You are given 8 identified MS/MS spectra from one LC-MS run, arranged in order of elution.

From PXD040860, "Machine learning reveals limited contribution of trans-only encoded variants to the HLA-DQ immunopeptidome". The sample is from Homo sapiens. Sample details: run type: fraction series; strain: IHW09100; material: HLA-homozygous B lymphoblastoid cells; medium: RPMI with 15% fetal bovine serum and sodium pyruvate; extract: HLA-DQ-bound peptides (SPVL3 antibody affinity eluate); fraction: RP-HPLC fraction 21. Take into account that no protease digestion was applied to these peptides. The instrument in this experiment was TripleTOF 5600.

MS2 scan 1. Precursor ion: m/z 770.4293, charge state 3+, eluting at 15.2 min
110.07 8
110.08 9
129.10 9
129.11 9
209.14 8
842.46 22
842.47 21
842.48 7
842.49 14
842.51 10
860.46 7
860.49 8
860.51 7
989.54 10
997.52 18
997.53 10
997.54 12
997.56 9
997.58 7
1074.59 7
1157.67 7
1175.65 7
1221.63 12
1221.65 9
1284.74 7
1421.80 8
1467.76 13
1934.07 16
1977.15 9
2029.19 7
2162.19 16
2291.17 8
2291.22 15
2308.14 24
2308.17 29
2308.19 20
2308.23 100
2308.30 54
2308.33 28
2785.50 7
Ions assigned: 110.07 imm. H, 842.47 b7, 860.49 y7, 989.54 b8, 997.54 y8, 1175.65 b10, 1221.63 y10, 1467.76 y12, 1934.07 b16, 2162.19 b18
ID: KLSRELDFVSHHVRTKLDE (90%)
PTMs: none | Error: +16.1 ppm | Backbone bonds with an ion: 8 of 18 | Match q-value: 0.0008 | Organism: Homo sapiens

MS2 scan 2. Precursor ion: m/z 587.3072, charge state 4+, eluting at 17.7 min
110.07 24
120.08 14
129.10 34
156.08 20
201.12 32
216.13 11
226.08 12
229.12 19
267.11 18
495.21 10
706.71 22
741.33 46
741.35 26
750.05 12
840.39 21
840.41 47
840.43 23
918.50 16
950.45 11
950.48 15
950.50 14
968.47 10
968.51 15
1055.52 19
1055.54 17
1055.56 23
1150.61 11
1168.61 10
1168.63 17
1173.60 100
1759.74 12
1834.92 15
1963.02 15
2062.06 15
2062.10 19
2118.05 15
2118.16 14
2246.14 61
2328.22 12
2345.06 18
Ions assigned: 110.07 imm. H, 120.08 imm. F, 156.08 y1, 201.12 a2, 229.12 b2, 267.11 y2-NH3, 706.71 y16+++, 741.35 y5, 840.41 y6, 950.50 y7-H2O, 968.51 y7, 1055.54 y8, 1150.61 y9-H2O, 1168.63 y9, 1173.60 prec++, 2118.05 y16
ID: VENQFREFKLSKVWRDQH (90%)
PTMs: none | Error: -1.4 ppm | Backbone bonds with an ion: 7 of 17 | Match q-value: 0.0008 | Organism: Homo sapiens

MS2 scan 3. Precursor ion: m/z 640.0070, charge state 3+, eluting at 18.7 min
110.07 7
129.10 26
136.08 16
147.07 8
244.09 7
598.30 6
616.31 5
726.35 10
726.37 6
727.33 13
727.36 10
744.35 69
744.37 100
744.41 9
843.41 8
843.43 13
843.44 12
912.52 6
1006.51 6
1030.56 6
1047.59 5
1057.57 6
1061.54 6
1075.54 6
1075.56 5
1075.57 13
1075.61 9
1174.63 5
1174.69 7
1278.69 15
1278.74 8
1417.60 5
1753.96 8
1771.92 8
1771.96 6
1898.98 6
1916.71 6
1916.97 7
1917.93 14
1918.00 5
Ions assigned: 136.08 imm. Y, 147.07 y1, 244.09 int NE, 598.30 int PREAGS, 726.35 y7-H2O, 727.33 y7-NH3, 744.37 y7, 843.43 y8, 912.52 b8, 1006.51 y9, 1047.59 a9, 1057.57 b9-H2O, 1075.54 y10-H2O, 1075.57 b9, 1174.63 b10, 1753.96 b16-H2O, 1771.92 b16, 1918.00 prec
ID: IKLLNENSYVPREAGSQ (90%)
PTMs: none | Error: +1.9 ppm | Backbone bonds with an ion: 4 of 16 | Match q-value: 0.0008 | Organism: Homo sapiens

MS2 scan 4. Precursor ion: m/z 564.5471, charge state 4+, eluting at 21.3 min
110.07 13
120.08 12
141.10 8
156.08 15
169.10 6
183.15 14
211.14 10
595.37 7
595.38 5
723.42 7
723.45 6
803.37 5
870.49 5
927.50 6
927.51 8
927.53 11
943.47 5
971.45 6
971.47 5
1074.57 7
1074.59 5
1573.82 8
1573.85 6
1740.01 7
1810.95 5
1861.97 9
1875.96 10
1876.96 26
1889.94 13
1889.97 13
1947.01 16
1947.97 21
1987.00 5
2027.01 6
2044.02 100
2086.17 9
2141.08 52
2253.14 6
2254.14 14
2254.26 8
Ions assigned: 110.07 imm. H, 120.08 imm. F, 156.08 y1, 183.15 a2, 211.14 b2, 595.37 y5, 723.42 y6, 870.49 y7, 927.51 y8, 1074.59 y9, 1573.82 y14, 1876.96 y17, 1947.97 y18, 1987.00 b19, 2027.01 y19-H2O
ID: LPPASSEARNSAFGFQGRLLH (99%)
PTMs: none | Error: -0.6 ppm | Backbone bonds with an ion: 11 of 20 | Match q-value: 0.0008 | Organism: Homo sapiens

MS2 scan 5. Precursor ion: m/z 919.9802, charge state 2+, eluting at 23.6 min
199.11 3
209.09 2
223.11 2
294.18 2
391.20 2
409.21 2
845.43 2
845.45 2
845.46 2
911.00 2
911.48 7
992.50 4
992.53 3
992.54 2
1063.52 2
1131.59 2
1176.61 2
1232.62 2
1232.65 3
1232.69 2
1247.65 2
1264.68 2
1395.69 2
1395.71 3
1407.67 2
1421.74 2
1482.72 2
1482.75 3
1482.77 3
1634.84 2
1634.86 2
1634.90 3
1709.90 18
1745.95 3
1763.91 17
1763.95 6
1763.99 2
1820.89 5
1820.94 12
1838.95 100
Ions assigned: 199.11 a2, 209.09 b2-H2O, 409.21 b4-H2O, 845.45 y8, 992.53 y9, 1063.52 b9-H2O, 1131.59 y10-NH3, 1176.61 b10-H2O, 1232.65 y11-NH3, 1247.65 b11-H2O, 1395.71 y12-NH3, 1421.74 b12, 1482.72 y13-NH3, 1709.90 y15, 1763.91 b15, 1838.95 prec
ID: EPLSYTRFSLARQVDG (90%)
PTMs: none | Error: +7.4 ppm | Backbone bonds with an ion: 5 of 15 | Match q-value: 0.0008 | Organism: Homo sapiens

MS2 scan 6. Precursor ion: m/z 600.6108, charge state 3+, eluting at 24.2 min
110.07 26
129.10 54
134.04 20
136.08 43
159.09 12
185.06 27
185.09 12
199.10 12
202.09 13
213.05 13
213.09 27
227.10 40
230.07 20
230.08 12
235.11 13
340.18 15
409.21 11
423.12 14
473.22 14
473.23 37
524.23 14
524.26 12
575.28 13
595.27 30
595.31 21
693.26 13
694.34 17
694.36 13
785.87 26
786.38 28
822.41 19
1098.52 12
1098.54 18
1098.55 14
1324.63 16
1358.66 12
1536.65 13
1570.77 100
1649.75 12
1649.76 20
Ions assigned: 110.07 imm. H, 134.04 y1, 136.08 imm. Y, 159.09 imm. W, 202.09 a2, 213.05 b2-NH3, 230.07 b2, 340.18 int PEI, 473.22 y4, 524.26 y13+++, 785.87 y13++, 786.38 y13++ isotope, 1358.66 y11, 1536.65 b13-NH3, 1570.77 y13, 1649.76 b14-NH3
ID: DNPDYKGTWIHPEID (90%)
PTMs: none | Error: -3.1 ppm | Backbone bonds with an ion: 4 of 14 | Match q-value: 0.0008 | Organism: Homo sapiens

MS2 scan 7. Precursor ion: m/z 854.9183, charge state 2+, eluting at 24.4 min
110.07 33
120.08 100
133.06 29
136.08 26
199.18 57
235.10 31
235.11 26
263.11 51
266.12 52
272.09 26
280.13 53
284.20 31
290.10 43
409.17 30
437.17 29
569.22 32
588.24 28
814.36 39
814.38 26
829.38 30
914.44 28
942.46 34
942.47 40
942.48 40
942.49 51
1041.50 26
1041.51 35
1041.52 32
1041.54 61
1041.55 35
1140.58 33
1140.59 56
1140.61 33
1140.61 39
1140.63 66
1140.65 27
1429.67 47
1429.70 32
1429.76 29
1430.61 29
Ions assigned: 110.07 imm. H, 120.08 imm. F, 133.06 y1, 136.08 imm. Y, 199.18 a2, 263.11 y2-NH3, 272.09 int SSD-H2O, 280.13 y2, 284.20 b3, 290.10 int SSD, 437.17 int SSDF, 569.22 y5, 942.47 b8, 1041.54 b9, 1140.61 b10, 1429.70 b13
ID: ILGYTEHQVVSSDFN (99%)
PTMs: none | Error: +6.8 ppm | Backbone bonds with an ion: 6 of 14 | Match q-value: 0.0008 | Organism: Homo sapiens

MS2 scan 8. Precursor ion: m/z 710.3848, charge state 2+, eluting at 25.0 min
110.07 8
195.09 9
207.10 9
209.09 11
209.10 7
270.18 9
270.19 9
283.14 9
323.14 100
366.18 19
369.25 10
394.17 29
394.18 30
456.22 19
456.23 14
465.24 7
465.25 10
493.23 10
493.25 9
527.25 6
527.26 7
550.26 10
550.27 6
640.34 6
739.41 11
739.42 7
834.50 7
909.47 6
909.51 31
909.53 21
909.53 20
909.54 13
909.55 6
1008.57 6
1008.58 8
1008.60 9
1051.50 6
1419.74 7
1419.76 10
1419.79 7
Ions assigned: 110.07 imm. H, 195.09 int HG, 209.09 b2-H2O, 209.10 int AH, 270.18 int VGI, 283.14 int PNA, 323.14 b3-H2O, 369.25 int VGIV, 394.18 b4-H2O, 456.22 y5, 527.26 y6, 550.26 b6-H2O, 640.34 y7, 739.41 y8, 909.51 y10, 1008.58 y11, 1419.76 prec
ID: EPNAVGIVIAHGSVG (90%)
PTMs: none | Error: +2.3 ppm | Backbone bonds with an ion: 6 of 14 | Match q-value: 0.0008 | Organism: Homo sapiens